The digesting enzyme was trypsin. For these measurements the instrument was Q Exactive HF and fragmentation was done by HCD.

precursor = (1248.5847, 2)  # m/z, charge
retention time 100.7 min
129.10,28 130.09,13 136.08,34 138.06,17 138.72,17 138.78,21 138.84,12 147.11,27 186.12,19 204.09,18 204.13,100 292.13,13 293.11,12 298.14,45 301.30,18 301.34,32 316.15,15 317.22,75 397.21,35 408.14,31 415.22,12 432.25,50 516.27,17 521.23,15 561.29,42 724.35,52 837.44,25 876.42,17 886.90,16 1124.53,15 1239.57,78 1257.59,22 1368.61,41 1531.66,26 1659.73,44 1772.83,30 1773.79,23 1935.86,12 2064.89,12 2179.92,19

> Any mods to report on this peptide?
Yes - acetylation on the N-terminus.

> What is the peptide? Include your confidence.
(+42.01)-ATTVTCTRFTDEYQLYEDIGK
Estimated confidence: 0.99

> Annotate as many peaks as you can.
147.11: y1
204.13: y2
317.22: y3
432.25: y4
561.29: y5
724.35: y6
837.44: y7
1257.59: y10
316.15: b3
415.22: b4
516.27: b5
876.42: b8
1124.53: b10
1239.57: b11
1368.61: b12
1531.66: b13
1659.73: b14
1772.83: b15
886.90: b15^2
1935.86: b16
2064.89: b17
2179.92: b18
129.10: y1-H2O
130.09: y1-NH3
186.12: y2-H2O
298.14: b3-H2O
397.21: b4-H2O
292.13: internal YQ
293.11: internal EY
408.14: internal DEY
521.23: internal LYED
136.08: imm Y

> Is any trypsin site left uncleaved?
Missed cleavages: 1; C-terminal to R8.

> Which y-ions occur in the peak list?
y1, y2, y3, y4, y5, y6, y7 and y10.

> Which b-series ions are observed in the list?
b3, b4, b5, b8, b10, b11, b12, b13, b14, b15, b16, b17 and b18.

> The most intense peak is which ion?
You are looking at y2 at m/z 204.13, which corresponds to the last 2 residues (GK), charge 1+.